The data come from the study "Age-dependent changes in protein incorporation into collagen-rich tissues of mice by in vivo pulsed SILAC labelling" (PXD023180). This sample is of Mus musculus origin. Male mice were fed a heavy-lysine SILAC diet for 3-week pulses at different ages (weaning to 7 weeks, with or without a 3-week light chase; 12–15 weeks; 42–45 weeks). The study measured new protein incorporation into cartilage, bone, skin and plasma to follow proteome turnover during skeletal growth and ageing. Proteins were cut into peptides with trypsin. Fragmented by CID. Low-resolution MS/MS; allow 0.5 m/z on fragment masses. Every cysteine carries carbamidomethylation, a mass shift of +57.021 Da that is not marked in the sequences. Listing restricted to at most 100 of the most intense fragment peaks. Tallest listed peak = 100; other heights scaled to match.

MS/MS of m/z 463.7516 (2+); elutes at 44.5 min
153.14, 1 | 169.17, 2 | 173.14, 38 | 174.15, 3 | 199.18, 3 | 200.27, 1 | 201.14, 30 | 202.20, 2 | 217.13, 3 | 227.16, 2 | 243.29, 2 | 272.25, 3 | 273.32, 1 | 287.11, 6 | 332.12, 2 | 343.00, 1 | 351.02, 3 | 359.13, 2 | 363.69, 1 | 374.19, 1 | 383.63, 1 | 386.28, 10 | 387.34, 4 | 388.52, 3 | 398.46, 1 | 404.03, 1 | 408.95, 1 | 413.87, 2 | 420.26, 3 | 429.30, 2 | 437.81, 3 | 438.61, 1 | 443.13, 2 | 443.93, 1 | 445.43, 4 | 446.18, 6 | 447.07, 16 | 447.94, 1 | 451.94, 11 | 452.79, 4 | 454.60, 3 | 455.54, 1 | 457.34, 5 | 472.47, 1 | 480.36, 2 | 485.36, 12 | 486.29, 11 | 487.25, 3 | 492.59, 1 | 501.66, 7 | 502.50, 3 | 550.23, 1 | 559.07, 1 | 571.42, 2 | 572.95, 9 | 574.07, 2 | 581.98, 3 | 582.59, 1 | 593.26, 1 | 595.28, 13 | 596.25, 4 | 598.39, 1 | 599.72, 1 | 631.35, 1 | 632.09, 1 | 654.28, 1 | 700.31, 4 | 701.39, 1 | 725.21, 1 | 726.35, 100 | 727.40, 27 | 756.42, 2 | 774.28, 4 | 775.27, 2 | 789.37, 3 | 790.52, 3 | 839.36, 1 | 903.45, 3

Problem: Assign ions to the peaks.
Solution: 173.14 is a2 | 201.14 is b2 | 332.12 is b3 | 420.26 is y7^2 | 447.07 is b4 | 447.94 is b4 M+1 | 595.28 is y5 | 596.25 is y5 M+1 | 726.35 is y6 | 727.40 is y6 M+1 | 756.42 is b7-H2O | 774.28 is b7 | 775.27 is b7 M+1

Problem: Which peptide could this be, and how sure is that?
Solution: SLMDEVVK(+6) 0.99